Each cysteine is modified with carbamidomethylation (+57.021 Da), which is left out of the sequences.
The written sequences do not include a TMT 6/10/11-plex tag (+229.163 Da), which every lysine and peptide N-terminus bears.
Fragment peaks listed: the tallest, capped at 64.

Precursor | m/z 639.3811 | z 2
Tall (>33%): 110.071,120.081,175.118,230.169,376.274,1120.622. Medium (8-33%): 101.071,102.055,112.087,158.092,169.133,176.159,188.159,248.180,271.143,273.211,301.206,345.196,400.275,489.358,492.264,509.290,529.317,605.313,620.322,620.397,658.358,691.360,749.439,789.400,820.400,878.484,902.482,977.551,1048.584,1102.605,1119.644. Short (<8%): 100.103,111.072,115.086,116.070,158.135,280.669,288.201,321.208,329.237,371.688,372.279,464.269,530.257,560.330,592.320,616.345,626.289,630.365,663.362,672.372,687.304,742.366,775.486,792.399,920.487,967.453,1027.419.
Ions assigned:
102.055: E immonium
230.169: cleaved tag
273.211: a1
301.206: b1
376.274: y1
489.358: y2
529.317: b3
620.397: y3
630.365: a4
658.358: b4
749.439: y4
789.400: b5
902.482: b6
977.551: y6
Best candidate: ALDEMLK
Match confidence: very likely
PTMs: only the fixed ones | Theoretical neutral mass: 1276.7467 Da | Intensity explained: 34% | Bonds covered: 5 of 6 | Precursor neutral mass: 1276.748 Da

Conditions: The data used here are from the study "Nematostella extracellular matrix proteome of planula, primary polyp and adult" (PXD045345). organism=Nematostella vectensis. The sample: material: decellularized mesoglea (extracellular matrix). enzyme=trypsin. Data acquired on Q Exactive.